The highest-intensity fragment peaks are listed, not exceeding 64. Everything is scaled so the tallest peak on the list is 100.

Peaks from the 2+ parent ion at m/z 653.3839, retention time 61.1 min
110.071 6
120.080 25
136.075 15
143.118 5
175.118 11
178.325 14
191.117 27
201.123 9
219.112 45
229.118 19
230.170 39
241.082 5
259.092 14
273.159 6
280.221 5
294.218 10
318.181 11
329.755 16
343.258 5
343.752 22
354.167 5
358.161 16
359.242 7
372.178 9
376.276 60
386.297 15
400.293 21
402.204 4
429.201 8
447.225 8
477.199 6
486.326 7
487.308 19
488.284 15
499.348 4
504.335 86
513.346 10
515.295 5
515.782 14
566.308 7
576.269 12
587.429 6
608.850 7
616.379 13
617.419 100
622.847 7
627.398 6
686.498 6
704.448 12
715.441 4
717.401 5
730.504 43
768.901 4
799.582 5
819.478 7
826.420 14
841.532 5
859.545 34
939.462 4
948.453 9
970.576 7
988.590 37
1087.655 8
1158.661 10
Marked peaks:
376.276,y1
504.335,y2
617.419,y3
730.504,y4
859.545,y5
988.590,y6
1087.655,y7
219.112,b2
318.181,b3
447.225,b4
576.269,b5
486.326,y2-H2O
487.308,y2-NH3
841.532,y5-H2O
970.576,y6-H2O
191.117,a2
201.123,int VE-CO
229.118,int VE
241.082,int EE-H2O
259.092,int EE
354.167,int EEI-H2O
358.161,int VEE
372.178,int EEI
429.201,int AVEE
120.080,immonium F
230.170,intact tag
Peptide: FAVEEIIQK[TMT6plex]
Estimated confidence: 0.99
Alternative assignments: none
Modified residues: a TMT 6/10/11-plex tag on K9
Chemical formula: C58[13C]4H101N12[15N]O17
Calculated mass: 1304.7543 Da
Precursor error: -0.8 ppm
Intensity explained: 66%
Cleavages seen: 7 of 8
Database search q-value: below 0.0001
Taxon: Homo sapiens
Measured neutral mass: 1304.753 Da
Order taken from the database: F1-A2

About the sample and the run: The sample was obtained from Homo sapiens. The sample: material: cultured cells. The protease here was trypsin. Which instrument and fragmentation? Orbitrap Fusion Lumos and HCD.